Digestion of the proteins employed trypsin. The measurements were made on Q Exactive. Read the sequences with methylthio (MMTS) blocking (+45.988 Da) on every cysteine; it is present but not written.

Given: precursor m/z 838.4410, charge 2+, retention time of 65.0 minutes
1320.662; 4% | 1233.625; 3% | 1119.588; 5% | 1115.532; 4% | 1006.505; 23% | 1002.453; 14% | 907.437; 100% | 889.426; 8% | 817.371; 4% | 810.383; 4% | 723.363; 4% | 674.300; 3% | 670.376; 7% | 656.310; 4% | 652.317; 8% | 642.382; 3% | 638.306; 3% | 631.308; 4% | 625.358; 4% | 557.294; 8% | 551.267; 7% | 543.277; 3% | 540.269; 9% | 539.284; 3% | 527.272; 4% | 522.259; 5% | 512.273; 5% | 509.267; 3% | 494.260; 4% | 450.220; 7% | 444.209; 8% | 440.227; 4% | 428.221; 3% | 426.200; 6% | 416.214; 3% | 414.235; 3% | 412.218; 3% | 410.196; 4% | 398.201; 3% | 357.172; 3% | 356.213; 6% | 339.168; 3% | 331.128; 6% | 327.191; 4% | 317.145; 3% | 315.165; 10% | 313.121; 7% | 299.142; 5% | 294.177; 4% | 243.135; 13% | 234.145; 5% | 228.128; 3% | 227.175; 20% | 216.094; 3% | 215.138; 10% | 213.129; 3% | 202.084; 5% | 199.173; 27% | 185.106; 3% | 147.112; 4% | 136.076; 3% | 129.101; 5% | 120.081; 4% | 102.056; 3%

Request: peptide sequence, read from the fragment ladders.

The precursor m/z of 838.4410 at charge 2+ translates to a neutral mass of 1674.867 Da.

y ions: C-terminus first, starting mass water plus a proton (19.018):
y1 147.112: +128.094 = K
y2 234.145: +87.033 = S
y4 450.220: +216.075 = a gap, perhaps D + T, or E + S
y5 551.267: +101.047 = T
y6 652.317: +101.050 = T
y8 810.383: +158.066 = a gap, perhaps A + S, or G + T
y9 907.437: +97.054 = P
y10 1006.505: +99.068 = V
y11 1119.588: +113.083 = L/I
y12 1233.625: +114.037 = N
y13 1320.662: +87.037 = S
From the final y ion to the whole peptide (MH+): 355.21 = a gap, left open

Stepping through the b ions from the N-terminus, beginning from a proton (1.007):
b2 227.175: +226.168 = perhaps L/I + L/I
b? 557.294: +330.119 = a gap, left open
b? 670.376: +113.082 = L/I

Between the cleavages of b 227.175 and y 1320.662, by the precursor mass: 129.05 = E

These steps get as far as (226.168 Da)ESNLVP(158.066 Da)TT(216.075 Da)SK, leaving the gaps open. Leu and Ile weigh the same, so both are written L.

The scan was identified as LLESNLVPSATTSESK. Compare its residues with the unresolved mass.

226.168 Da is LL, whose residues add up to 226.168.
158.066 Da is SA, whose residues add up to 158.069.
216.075 Da is SE, whose residues add up to 216.075.
Whole peptide: calculated 1674.868 Da, measured 1674.867.

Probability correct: 0.99
Assigned peaks:
102.056: immonium E
129.101: y1-H2O
147.112: y1
215.138: int(LE-CO)
227.175: b2
234.145: y2
243.135: int(LE)
315.165: int(SNL)
414.235: int(SNLV)
444.209: int(LESN)
450.220: y4
539.284: b5-H2O
540.269: b5-NH3
551.267: y5
557.294: b5
642.382: a6
652.317: y6
670.376: b6
810.383: y8
889.426: y9-H2O
907.437: y9
1006.505: y10
1119.588: y11
1233.625: y12
1320.662: y13